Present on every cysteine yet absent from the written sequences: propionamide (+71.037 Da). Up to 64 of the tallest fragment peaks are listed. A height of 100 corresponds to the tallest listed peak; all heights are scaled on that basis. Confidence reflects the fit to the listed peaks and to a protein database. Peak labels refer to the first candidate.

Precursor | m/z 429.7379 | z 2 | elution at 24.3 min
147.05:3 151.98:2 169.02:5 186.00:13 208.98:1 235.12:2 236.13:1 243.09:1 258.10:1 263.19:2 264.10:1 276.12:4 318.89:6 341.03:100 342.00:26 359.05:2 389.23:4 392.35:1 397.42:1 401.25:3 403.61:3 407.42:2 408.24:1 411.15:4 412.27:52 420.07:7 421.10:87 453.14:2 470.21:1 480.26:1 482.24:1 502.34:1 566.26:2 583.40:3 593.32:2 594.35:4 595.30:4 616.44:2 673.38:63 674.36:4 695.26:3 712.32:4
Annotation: 421.10 -> prec-H2O++, 673.38 -> y6, 186.00 -> b2, 169.02 -> b2-NH3, 276.12 -> y2, 389.23 -> y3, 674.36 -> y6 M+1, 712.32 -> b7, 695.26 -> b7-NH3, 401.25 -> y7++, 147.05 -> y1, 583.40 -> b6, 616.44 -> y5, 566.26 -> b6-NH3
Peptide call: GQGNILEK
Certainty: firm, 99%
Modifications: none | Calculated monoisotopic mass: 857.4607 Da | Precursor error: +0.7 ppm | Explained intensity: 46% | Bond coverage: 6 of 7 | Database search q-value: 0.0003 | Neutral mass: 857.461 Da | Order not fixed by the main ion series: N4-I5

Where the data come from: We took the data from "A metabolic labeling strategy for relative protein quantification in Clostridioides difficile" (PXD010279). Sampled organism(s): Clostridioides difficile 630. Sample details: strain: 630Δerm; material: cells; extract: cytosolic protein fraction; medium: brain heart infusion (BHI) complex medium; time: late exponential phase; internal standard: 15N-labelled cells grown on 15N-CDCM. Proteins were digested with trypsin. Fragmentation by CID; spectra measured on LTQ Orbitrap Velos. Expect fragment mass errors of up to 0.5 m/z.